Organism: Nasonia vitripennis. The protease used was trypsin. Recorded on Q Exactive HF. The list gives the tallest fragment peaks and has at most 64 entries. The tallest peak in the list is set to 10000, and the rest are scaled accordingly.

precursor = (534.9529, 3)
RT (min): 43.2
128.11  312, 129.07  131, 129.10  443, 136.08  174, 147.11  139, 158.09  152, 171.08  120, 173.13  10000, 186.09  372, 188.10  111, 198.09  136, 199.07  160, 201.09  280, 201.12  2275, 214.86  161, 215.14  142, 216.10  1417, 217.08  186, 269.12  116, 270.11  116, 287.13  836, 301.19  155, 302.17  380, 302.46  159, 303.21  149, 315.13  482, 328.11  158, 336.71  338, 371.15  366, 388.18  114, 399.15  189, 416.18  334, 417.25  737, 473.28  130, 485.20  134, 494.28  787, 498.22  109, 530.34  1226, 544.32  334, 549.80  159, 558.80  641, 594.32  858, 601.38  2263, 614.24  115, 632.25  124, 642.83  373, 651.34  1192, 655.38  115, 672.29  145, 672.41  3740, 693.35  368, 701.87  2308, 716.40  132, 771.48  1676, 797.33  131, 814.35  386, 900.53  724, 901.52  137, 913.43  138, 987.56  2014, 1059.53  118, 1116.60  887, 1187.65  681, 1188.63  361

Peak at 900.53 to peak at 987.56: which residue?
Peak-to-peak difference 87.03; matches serine (S), residue mass 87.03.

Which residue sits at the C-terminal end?
K, that is, lysine.

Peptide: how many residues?
15 amino acid residues.

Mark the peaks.
a2 at 173.13; y6 at 672.41; y13++ at 701.87; b2 at 201.12; y5 at 601.38; y9 at 987.56; y7 at 771.48; int. TN at 216.10; y4 at 530.34; y12++ at 651.34; y10 at 1116.60; y11++ at 594.32; int. TNA at 287.13; y9++ at 494.28; y3 at 417.25; y8 at 900.53; y11 at 1187.65; y10++ at 558.80; int. NAE at 315.13; y1-H2O at 129.10; b8-H2O at 814.35; b3 at 302.17; y12-NH3++ at 642.83; int. NA at 186.09; y13-NH3++ at 693.35; y6++ at 336.71; int. TNAE at 416.18; int. AE at 201.09; int. ES at 217.08; int. ES-H2O at 199.07; y10-H2O++ at 549.80; y5++ at 301.19; int. NA-CO at 158.09; y2 at 303.21; int. LT at 215.14; y1 at 147.11; b9-H2O at 913.43; int. TN-H2O at 198.09; int. TNA-H2O at 269.12; y6-NH3 at 655.38; int. TN-CO at 188.10

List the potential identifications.
SLTNAESEVAALNRK
P(correct): 99%